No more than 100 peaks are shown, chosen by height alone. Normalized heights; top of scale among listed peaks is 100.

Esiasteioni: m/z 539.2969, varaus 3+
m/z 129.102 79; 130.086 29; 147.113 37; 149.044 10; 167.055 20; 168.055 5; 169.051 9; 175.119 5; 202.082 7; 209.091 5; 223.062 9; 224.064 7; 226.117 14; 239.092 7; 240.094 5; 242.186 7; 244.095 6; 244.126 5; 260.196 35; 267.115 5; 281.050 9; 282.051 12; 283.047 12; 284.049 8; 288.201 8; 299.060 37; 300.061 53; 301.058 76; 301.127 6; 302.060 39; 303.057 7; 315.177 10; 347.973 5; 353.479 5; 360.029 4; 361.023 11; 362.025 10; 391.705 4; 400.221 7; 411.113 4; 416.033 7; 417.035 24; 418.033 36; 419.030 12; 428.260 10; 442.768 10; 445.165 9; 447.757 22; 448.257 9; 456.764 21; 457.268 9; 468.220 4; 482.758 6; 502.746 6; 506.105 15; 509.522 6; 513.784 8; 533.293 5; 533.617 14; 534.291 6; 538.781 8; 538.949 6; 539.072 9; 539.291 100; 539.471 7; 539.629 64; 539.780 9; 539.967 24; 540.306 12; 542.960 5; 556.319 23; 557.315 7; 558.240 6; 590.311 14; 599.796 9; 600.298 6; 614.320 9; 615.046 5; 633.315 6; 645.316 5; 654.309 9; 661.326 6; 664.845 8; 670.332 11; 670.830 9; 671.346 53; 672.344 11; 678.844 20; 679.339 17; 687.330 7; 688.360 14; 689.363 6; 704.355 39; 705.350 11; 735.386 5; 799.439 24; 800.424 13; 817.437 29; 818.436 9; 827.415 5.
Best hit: ASRIQDKLNSNELK - secure
Modified residues: none
Elemental formula: C67H118N22O24
Monoisotopic mass: 1614.8689 Da
Mass error: -0.0 ppm
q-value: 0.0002
Source protein: Calcineurin-binding protein cabin-1 (Cabin1, G3X8Q1)
Order taken from the database: A1-R3, S10-N11
Interpreted peaks: 129.102 is y1-H2O+ | 130.086 is y1-NH3+ | 147.113 is y1+ | 202.082 is internal-NS | 242.186 is y2-H2O+ | 244.126 is internal-DK | 260.196 is y2+ | 315.177 is b3+ | 391.705 is b7-NH3++ | 400.221 is b7++ | 428.260 is b4+ | 445.165 is internal-NSNE | 447.757 is b8-H2O++ | 448.257 is b8-H2O++ isotope | 456.764 is b8++ | 457.268 is b8++ isotope | 513.784 is b9++ | 533.293 is precursor-H2O+++ | 533.617 is precursor-NH3+++ | 556.319 is b5+ | 590.311 is y5+ | 614.320 is b11++ | 670.332 is b12-NH3++ | 670.830 is b12-NH3++ isotope | 671.346 is b6+ | 672.344 is b6+ isotope | 678.844 is b12++ | 687.330 is y6-NH3+ | 704.355 is y6+ | 735.386 is b13++ | 799.439 is b7+ | 817.437 is y7+ | 818.436 is y7+ isotope

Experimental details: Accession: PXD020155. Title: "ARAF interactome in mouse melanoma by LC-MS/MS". The sample under study is from Mus musculus. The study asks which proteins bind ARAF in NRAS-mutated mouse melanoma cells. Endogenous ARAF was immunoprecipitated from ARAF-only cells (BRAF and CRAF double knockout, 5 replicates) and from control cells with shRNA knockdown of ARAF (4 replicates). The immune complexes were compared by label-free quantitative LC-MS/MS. Experimental condition: strain: NRAS-mutated mouse melanoma cells; material: cultured melanoma cells; medium: HAM F-12 with 10% fetal bovine serum; extract: anti-ARAF immunoprecipitation, on-bead tryptic digest. enzyme=trypsin. MS instrument: Q Exactive HF-X | fragmentation: HCD.